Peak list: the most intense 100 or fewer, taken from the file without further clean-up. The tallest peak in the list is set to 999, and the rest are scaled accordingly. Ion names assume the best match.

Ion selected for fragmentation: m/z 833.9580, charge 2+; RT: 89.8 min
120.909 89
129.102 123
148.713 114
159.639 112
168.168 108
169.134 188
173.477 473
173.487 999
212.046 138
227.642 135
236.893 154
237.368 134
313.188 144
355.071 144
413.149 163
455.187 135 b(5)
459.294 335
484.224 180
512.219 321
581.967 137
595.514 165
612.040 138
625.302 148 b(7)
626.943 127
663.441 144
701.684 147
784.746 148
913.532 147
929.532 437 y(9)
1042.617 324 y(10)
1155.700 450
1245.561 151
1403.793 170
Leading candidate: GDGQPLGLRLGAGRGSR - tentative, 60%
Neutral mass: 1665.901 Da

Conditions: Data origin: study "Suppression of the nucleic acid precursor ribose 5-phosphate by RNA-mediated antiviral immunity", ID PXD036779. The sample was prepared from Homo sapiens. Conditions of this sample: strain: HEK293 (PKR suppressed); material: cells; time: 48 h after transfection; extract: GFP-Trap pull-down, tryptic digest. Protease: trypsin. The peptides were measured on Orbitrap Fusion.